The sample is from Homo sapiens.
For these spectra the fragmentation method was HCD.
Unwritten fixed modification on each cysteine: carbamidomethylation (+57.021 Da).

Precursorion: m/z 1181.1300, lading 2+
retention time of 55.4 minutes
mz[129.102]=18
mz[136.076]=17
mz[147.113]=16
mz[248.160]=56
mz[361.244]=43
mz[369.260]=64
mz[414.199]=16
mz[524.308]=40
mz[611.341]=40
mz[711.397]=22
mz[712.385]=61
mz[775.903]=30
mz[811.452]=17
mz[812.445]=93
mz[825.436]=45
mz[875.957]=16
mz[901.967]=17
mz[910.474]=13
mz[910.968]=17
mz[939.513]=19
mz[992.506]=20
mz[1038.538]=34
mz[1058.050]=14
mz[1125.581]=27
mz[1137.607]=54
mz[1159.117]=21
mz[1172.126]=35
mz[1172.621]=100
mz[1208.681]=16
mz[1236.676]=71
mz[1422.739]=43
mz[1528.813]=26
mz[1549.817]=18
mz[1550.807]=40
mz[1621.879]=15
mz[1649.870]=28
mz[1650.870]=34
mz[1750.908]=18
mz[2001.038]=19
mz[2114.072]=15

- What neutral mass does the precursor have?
  It is 2360.245 Da, since (m/z − 1.00728) × 2 gives that value.

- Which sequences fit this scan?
  1. RLVPNMTPEVVGEQVTSYLTK (confidence 99%)

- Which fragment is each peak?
  y1 (147.113) | y2 (248.160) | y3 (361.244) | y4 (524.308) | y5 (611.341) | y6 (712.385) | y7 (811.452) | y8 (939.513) | y10 (1125.581) | y14 (1549.817) | y15 (1650.870) | b3 (369.260) | b6 (711.397) | b7 (812.445) | b9 (1038.538) | b10 (1137.607) | b11 (1236.676) | b13 (1422.739) | b14 (1550.807) | b14 2+ (775.903) | b15 (1649.870) | b15 2+ (825.436) | b16 (1750.908) | b16 2+ (875.957) | y1-H2O (129.102) | b17-H2O 2+ (910.474) | b17-NH3 2+ (910.968) | a11 (1208.681) | a15 (1621.879) | parent-H2O 2+ (1172.126) | parent-NH3 2+ (1172.621) | int(VGEQ) (414.199) | Y immonium (136.076)

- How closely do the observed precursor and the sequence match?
  m/z calculated: 1181.1278. Resulting error: +1.9 ppm.

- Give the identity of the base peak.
  Identity of m/z 1172.621: parent-NH3 2+ - the whole peptide after loss of ammonia.